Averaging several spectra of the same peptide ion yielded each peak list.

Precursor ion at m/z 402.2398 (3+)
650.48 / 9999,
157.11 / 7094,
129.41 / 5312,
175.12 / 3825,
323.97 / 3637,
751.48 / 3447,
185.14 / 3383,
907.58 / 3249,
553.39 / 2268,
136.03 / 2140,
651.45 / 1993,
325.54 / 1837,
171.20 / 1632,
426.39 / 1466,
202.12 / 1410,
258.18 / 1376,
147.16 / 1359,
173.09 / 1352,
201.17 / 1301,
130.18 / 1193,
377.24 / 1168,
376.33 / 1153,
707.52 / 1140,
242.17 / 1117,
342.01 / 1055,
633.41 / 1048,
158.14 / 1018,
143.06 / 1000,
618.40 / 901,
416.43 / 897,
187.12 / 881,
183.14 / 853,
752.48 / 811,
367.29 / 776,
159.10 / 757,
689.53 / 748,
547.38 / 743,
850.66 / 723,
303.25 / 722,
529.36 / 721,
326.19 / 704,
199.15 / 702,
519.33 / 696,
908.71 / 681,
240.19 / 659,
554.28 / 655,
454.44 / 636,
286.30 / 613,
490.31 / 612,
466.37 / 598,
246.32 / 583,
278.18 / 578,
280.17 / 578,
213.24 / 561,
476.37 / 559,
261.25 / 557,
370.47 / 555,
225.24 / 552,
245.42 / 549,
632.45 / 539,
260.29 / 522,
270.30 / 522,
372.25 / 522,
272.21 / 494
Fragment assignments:
175.12	y1 +R
303.25	y2 +K
466.37	y3 +Y
553.39	y4 +S
650.48	y5 +P
751.48	y6 +T
376.33	y6(2+)
850.66	y7 +V
907.58	y8 +G
185.14	b2 +LA
370.47	b8(2+)
286.30	y2-17
632.45	y5-18
633.41	y5-17
367.29	y6-18(2+)
280.17	b3-18
270.30	a3
157.11	a2 or y1-18
136.03	imm Y
554.28	y4 M+1
651.45	y5 M+1
752.48	y6 M+1
908.71	y8 M+1
ID: LALGVTPSYKR (confident)
Modifications: none
Molecular formula: C55H93N15O15
Theoretical neutral mass: 1203.6976 Da
Backbone bonds with an ion: 9 of 10
Stretches of unproven order: L1-A2

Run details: The biological material was derived from Zea mays. Fragmentation method: HCD. Expect fragment mass errors of up to 0.5 m/z.